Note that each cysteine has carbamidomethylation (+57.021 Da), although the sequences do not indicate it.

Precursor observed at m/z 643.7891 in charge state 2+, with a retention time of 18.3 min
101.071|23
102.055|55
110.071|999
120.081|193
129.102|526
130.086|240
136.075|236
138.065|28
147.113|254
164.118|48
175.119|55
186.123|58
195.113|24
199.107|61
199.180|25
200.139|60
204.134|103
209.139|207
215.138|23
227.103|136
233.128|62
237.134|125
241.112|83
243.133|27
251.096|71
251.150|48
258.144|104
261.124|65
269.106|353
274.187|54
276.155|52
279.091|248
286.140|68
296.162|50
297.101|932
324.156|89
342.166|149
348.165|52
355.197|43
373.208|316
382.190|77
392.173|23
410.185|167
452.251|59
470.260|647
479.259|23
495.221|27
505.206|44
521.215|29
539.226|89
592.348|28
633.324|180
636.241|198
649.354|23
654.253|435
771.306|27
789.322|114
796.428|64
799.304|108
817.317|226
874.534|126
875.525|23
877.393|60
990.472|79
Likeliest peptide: (fo)-MHLEDYPPEK [fairly confident]
Modified residues: formylation on the N-terminus | Mass error: -1.0 ppm | Matched intensity: 80% | Bond coverage: 8 of 9 | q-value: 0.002 | Source protein: NACHT, LRR and PYD domains-containing protein 3 (Nlrp3, Q8R4B8) | Protein positions: 25-34 | Order not shown by the fragments: M1-H2
Annotation: 147.11 y1, 276.16 y2, 373.21 y3, 470.26 y4, 633.32 y5, 877.39 y7, 990.47 y8, 297.10 b2, 410.19 b3, 539.23 b4, 654.25 b5, 817.32 b6, 129.10 y1-H2O, 130.09 y1-NH3, 258.14 y2-H2O, 355.20 y3-H2O, 452.25 y4-H2O, 279.09 b2-H2O, 392.17 b3-H2O, 521.22 b4-H2O, 636.24 b5-H2O, 799.30 b6-H2O, 269.11 a2, 382.19 a3, 789.32 a6, 195.11 int. PP, 199.11 int. PE-CO, 215.14 int. LE-CO, 227.10 int. PE, 233.13 int. YP-CO, 243.13 int. LE, 251.15 int. HL, 261.12 int. YP, 324.16 int. PPE, 495.22 int. HLED, 102.06 imm E, 110.07 imm H, 136.08 imm Y

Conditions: Sampled organism(s): Mus musculus. Peptides were produced with trypsin as the protease. Instrument: Q Exactive HF, HCD.